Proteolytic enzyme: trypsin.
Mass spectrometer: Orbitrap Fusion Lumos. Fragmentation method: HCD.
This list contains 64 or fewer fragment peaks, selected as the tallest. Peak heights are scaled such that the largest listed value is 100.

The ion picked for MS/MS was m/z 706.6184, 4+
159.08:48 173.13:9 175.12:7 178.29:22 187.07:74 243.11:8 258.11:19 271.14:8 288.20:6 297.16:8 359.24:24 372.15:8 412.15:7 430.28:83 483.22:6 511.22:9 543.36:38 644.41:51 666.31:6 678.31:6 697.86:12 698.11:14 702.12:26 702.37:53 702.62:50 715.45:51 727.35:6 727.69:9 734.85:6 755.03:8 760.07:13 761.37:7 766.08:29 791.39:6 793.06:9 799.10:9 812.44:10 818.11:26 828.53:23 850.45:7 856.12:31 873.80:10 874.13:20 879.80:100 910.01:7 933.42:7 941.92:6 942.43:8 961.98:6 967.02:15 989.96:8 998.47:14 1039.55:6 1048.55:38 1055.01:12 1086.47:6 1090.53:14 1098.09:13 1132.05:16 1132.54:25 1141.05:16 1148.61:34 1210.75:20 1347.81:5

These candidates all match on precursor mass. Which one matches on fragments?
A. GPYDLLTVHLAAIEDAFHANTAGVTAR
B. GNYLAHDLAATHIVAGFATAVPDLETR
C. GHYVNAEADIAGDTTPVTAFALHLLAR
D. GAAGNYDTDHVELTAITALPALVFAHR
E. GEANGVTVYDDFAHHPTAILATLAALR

E fits best.

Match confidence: 0.99
Labelled peaks: 159.08 -> a2+, 175.12 -> y1+, 187.07 -> b2+, 243.11 -> internal ANG, 258.11 -> b3+, 271.14 -> internal NGV, 288.20 -> y2+, 359.24 -> y3+, 372.15 -> b4+, 412.15 -> b5-NH3+, 430.28 -> y4+, 511.22 -> b6-NH3+, 543.36 -> y5+, 644.41 -> y6+, 702.12 -> prec-H2O++++, 702.37 -> prec-NH3++++, 702.62 -> prec-NH3++++ isotope, 715.45 -> y7+, 727.35 -> b21+++, 727.69 -> b21+++ isotope, 766.08 -> y21+++, 799.10 -> y22+++, 818.11 -> y23+++, 828.53 -> y8+, 856.12 -> y24+++, 879.80 -> y25+++, 933.42 -> b18-NH3++, 941.92 -> b18++, 942.43 -> b18++ isotope, 967.02 -> y18++, 989.96 -> b19-NH3++, 998.47 -> b19++, 1039.55 -> y19-H2O++, 1048.55 -> y19++, 1055.01 -> b20++, 1090.53 -> b21++, 1098.09 -> y20++, 1132.05 -> b22-H2O++, 1132.54 -> b22-NH3++, 1141.05 -> b22++, 1148.61 -> y21++, 1210.75 -> y12+, 1347.81 -> y13+